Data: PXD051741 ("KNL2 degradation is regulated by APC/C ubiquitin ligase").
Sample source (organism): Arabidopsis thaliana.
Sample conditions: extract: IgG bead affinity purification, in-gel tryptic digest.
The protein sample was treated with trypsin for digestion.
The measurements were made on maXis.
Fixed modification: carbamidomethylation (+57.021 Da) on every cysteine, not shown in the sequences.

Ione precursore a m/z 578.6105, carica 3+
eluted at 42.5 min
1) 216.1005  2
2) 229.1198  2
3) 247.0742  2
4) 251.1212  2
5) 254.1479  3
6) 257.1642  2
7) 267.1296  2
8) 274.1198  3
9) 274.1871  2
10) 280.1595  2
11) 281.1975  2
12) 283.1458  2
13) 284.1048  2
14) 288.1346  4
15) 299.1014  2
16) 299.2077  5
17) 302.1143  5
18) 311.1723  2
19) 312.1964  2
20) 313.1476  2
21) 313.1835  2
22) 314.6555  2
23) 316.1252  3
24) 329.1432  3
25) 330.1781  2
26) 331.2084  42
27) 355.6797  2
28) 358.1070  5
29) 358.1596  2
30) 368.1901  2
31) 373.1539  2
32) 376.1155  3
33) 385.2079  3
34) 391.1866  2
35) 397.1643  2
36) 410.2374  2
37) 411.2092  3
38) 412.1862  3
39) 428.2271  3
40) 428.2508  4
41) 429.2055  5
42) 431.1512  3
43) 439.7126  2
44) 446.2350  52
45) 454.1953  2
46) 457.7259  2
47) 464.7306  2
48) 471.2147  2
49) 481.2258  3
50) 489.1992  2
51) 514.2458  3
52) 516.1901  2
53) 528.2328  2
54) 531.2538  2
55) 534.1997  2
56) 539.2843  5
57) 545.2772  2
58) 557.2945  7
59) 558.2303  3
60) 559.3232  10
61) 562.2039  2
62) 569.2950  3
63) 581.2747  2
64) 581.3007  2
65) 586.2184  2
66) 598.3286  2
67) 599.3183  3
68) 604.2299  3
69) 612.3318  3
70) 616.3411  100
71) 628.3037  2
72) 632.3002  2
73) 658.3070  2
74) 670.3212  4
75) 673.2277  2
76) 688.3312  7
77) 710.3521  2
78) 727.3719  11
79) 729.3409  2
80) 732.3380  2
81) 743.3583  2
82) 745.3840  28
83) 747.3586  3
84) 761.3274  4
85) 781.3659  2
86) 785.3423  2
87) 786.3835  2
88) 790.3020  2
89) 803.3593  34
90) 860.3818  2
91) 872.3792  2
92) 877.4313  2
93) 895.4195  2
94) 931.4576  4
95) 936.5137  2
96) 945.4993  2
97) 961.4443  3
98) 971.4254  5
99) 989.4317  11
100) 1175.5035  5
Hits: {"AKVEEMDWEGIDGVR": 0.99}
Monoisotopic mass: 1732.8090 Da
Precursor mass error: +0.4 ppm
Share of listed intensity explained: 73%
Cleavages seen: 11 of 14
Residues the ladder does not order: A1-V3, V14-R15
Annotation:
616.3411 → y6
446.2350 → y4
331.2084 → y3
803.3593 → b7
745.3840 → y7
989.4317 → b8
727.3719 → y7-H2O
559.3232 → y5
557.2945 → b5
688.3312 → b6
302.1143 → internal DW
429.2055 → y4-NH3
1175.5035 → b10
971.4254 → b8-H2O
299.2077 → b3
539.2843 → b5-H2O
358.1070 → internal EMD-H2O
670.3212 → b6-H2O
428.2508 → b4
931.4576 → y8
274.1198 → internal DW-CO
385.2079 → internal IDGV
428.2271 → y4-H2O
376.1155 → internal EMD
599.3183 → y6-NH3
961.4443 → a8
489.1992 → internal VEEM
229.1198 → internal VE
274.1871 → y2
247.0742 → internal MD
785.3423 → b7-H2O
358.1596 → internal VEE
457.7259 → y8-NH3^2+
410.2374 → b4-H2O
598.3286 → y6-H2O
281.1975 → b3-H2O